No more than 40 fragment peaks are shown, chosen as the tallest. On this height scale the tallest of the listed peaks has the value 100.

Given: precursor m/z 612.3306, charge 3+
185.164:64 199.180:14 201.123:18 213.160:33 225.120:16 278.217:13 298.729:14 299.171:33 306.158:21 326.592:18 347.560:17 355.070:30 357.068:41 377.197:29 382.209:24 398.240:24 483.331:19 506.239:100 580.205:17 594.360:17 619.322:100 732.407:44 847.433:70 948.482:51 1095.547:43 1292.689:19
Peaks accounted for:
306.158 → y2 +MR
377.197 → y3 +A
506.239 → y4 +E
619.322 → y5 +I
732.407 → y6 +L
847.433 → y7 +D
948.482 → y8 +T
1095.547 → y9 +F
213.160 → b2 +LV
398.240 → b4 +NA
594.360 → b6-H2O
185.164 → a2
299.171 → internal-NAL
Leading candidate: LVNALTQFTDLIEAMR
Match confidence: 99%
Not ruled out: none in contention
Error: +2.2 ppm; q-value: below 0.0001; Stretches of unproven order: L1-V2, N3-A4, L5-Q7, M15-R16

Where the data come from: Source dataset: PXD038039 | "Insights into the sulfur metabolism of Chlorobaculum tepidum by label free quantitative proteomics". Biological source: Chlorobaculum tepidum TLS. Sample details: material: whole cell lysate; time: 20 hours post incubation. Digested with trypsin. Dissociation method: HCD.